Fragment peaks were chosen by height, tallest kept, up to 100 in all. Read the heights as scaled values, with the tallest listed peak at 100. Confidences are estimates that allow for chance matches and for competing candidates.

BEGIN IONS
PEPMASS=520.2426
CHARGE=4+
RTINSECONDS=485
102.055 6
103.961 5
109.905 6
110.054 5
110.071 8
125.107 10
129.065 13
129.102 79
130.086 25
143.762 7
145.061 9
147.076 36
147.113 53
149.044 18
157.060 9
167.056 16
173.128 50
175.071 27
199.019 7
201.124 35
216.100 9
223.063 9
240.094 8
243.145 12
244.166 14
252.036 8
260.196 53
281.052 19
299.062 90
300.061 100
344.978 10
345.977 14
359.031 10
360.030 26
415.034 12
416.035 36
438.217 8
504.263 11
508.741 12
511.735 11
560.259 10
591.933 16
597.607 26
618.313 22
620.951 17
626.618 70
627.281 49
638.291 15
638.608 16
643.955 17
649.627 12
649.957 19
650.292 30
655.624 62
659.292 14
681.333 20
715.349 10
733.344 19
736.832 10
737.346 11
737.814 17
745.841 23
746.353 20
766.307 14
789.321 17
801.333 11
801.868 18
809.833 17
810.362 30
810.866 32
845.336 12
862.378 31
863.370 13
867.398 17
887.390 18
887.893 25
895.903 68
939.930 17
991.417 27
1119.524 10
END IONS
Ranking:
1. LSSGNEENKKEEDNDEIK (0.99)
Modifications: none; Chemical formula: C83H136N24O38; Matched intensity: 53%; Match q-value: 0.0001; From protein: Cysteine and histidine-rich domain-containing protein 1 (CHORDC1, Q9UHD1); Protein positions: 135-152; Species: Homo sapiens; Measured neutral mass: 2076.941 Da
What each peak is: 102.055 [immonium E]; 129.102 [y1-H2O]; 130.086 [y1-NH3]; 145.061 [int(SG)]; 147.076 [int(SS-CO)]; 147.113 [y1]; 157.060 [int(SS-H2O)]; 173.128 [a2]; 175.071 [int(SS)]; 201.124 [b2]; 243.145 [int(NK)]; 260.196 [y2]; 504.263 [y4]; 560.259 [y9++]; 597.607 [y15+++]; 618.313 [y5]; 626.618 [y16+++]; 655.624 [y17+++]; 681.333 [y11++]; 733.344 [y6]; 737.346 [y12-NH3++]; 745.841 [y12++]; 801.868 [y13-NH3++]; 810.362 [y13++]; 810.866 [y13++ M+1]; 845.336 [y7-NH3]; 862.378 [y7]; 867.398 [y14++]; 887.390 [y15-NH3++]; 887.893 [y15-NH3++ M+1]; 895.903 [y15++]; 991.417 [y8]; 1119.524 [y9]

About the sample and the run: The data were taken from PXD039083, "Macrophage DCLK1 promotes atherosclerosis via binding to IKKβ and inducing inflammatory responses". Taxon: Homo sapiens. Conditions of this sample: strain: HEK293T; material: cell lysate immunoprecipitate; genotype: Flag-DCLK1 overexpression; extract: co-immunoprecipitation. Cleaved with trypsin. The mass spectrometer used was Q Exactive Plus, with HCD as the fragmentation method.